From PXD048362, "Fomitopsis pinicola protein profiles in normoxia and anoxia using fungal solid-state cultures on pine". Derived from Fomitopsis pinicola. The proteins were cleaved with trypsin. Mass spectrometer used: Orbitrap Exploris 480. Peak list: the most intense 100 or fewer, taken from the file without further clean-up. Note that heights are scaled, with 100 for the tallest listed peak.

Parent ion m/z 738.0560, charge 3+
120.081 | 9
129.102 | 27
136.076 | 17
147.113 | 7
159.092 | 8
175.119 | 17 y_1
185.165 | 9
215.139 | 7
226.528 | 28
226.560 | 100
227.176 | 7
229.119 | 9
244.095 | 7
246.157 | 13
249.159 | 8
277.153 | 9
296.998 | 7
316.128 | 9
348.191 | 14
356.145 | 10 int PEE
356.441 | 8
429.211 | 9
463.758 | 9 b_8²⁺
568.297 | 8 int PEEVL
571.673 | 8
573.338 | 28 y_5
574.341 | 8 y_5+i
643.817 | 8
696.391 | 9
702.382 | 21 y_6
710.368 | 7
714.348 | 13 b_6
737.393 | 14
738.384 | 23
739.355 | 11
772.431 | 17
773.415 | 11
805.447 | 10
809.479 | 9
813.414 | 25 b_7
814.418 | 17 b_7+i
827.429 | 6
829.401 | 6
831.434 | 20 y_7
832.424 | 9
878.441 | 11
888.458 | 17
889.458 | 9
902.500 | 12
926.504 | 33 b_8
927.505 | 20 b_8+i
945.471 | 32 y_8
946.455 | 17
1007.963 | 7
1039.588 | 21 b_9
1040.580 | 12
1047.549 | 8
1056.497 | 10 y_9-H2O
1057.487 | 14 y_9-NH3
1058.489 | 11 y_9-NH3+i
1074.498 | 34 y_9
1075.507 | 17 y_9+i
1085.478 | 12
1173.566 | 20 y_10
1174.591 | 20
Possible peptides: {"MVKPEEVLIVENEEGEIVR": 0.99}
Mods: none | Chemical formula: C96H162N24O33S | Theoretical neutral mass: 2211.1457 Da | Precursor error: +0.2 ppm | Intensity explained: 40% | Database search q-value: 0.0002